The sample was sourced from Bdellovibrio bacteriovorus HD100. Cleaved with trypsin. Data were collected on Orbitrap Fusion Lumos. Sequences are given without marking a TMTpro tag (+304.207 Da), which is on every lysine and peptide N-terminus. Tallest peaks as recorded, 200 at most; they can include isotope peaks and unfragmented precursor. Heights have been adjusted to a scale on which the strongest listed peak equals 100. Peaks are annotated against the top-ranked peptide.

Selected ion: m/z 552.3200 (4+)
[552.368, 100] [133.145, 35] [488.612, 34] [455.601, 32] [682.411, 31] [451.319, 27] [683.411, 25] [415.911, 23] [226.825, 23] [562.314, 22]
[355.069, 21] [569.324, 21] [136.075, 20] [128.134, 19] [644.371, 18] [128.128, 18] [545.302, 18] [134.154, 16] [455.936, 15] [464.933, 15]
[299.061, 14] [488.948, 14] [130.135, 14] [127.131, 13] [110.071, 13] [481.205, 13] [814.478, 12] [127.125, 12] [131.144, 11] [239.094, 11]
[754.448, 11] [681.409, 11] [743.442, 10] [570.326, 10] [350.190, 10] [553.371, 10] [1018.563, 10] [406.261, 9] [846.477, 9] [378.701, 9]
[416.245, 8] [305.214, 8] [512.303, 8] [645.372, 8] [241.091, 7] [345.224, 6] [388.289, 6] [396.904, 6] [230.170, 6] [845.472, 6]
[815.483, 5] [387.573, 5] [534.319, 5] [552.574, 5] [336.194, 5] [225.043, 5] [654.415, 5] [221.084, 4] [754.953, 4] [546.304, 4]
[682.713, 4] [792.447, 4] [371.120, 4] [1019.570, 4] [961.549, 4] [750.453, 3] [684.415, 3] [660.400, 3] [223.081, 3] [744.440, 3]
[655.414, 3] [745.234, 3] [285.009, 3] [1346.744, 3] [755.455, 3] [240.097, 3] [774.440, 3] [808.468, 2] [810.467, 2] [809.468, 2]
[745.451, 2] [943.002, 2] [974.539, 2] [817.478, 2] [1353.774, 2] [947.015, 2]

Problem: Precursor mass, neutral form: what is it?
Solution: 2205.251 Da. Working: subtract the proton mass 1.00728 from the m/z, then multiply by 4.

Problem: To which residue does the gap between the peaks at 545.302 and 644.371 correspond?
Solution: Peak-to-peak difference 99.069; matches valine (V), residue mass 99.068.

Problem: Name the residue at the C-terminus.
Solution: Arginine, i.e. R.

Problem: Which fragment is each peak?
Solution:
| m/z | ion |
|---|---|
| 110.071 | imm. H |
| 127.125 | tag reporter |
| 127.131 | tag reporter |
| 128.128 | tag reporter |
| 128.134 | tag reporter |
| 130.135 | tag reporter |
| 131.144 | tag reporter |
| 133.145 | tag reporter |
| 134.154 | tag reporter |
| 305.214 | intact tag |
| 345.224 | y3 |
| 350.190 | b4 2+ |
| 378.701 | b5 2+ |
| 396.904 | b6 3+ |
| 415.911 | b7 3+ |
| 416.245 | b7 3+ isotope |
| 464.933 | b8 3+ |
| 488.612 | b9 3+ |
| 488.948 | b9 3+ isotope |
| 534.319 | a3 |
| 545.302 | y5 |
| 546.304 | y5 isotope |
| 562.314 | b3 |
| 644.371 | y6 |
| 645.372 | y6 isotope |
| 684.415 | internal HGKG |
| 743.442 | y7 |
| 744.440 | y7 isotope |
| 754.448 | y12 2+ |
| 754.953 | y12 2+ isotope |
| 755.455 | y12 2+ 2nd isotope |
| 814.478 | y8 |
| 815.483 | y8 isotope |
| 961.549 | y9 |
| 1018.563 | y10 |
| 1019.570 | y10 isotope |

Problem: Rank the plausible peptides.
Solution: AGEHGKGFAVVAEAVR, 0.99

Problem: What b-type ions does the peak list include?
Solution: b3, b4, b5, b6, b7, b8 and b9.

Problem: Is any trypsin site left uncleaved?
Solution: Yes, 1; the enzyme did not cut after K6.

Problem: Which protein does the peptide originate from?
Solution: Methyl-accepting chemotaxis protein (mcp, Q6MNZ1), residues 473 to 488.

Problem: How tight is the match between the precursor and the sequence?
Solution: The theoretical m/z is 552.3202, which gives an error of -0.3 ppm.